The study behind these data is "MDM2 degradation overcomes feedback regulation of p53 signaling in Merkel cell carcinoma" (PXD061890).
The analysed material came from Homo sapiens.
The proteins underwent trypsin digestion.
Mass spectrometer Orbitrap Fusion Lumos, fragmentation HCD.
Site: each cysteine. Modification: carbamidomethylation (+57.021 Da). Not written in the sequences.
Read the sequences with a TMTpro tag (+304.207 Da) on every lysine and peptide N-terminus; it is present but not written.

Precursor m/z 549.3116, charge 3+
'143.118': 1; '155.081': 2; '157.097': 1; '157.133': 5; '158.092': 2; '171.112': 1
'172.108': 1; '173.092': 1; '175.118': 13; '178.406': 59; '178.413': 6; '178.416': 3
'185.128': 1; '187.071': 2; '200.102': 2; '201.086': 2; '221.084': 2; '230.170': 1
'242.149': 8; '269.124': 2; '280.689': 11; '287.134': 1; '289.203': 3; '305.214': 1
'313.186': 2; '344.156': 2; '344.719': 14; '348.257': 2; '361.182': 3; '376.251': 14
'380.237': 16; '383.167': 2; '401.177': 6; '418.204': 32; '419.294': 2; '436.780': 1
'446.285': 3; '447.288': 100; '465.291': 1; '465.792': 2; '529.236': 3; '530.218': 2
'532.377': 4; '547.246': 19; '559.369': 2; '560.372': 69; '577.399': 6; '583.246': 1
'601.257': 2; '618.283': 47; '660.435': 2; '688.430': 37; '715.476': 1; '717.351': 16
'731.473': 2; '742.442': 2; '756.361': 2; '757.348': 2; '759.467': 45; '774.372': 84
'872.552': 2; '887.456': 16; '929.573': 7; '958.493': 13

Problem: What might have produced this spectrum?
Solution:
1. AALQALGVAEGGER - near certain

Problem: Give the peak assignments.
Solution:
- 175.12: y1
- 361.18: y3
- 418.20: y4
- 547.25: y5
- 618.28: y6
- 717.35: y7
- 774.37: y8
- 887.46: y9
- 958.49: y10
- 376.25: b1
- 447.29: b2
- 560.37: b3
- 688.43: b4
- 759.47: b5
- 872.55: b6
- 929.57: b7
- 158.09: y1-NH3
- 287.13: y2-NH3
- 344.16: y3-NH3
- 401.18: y4-NH3
- 529.24: y5-H2O
- 530.22: y5-NH3
- 601.26: y6-NH3
- 756.36: y8-H2O
- 757.35: y8-NH3
- 742.44: b5-NH3
- 348.26: a1
- 419.29: a2
- 532.38: a3
- 660.44: a4
- 731.47: a5
- 143.12: internal-LG-CO
- 157.10: internal-GV
- 157.13: internal-AL-CO
- 171.11: internal-LG
- 172.11: internal-QA-CO
- 173.09: internal-AE-CO
- 185.13: internal-AL
- 187.07: internal-EG
- 200.10: internal-QA
- 201.09: internal-AE
- 242.15: internal-LQ
- 313.19: internal-ALQ
- 305.21: intact tag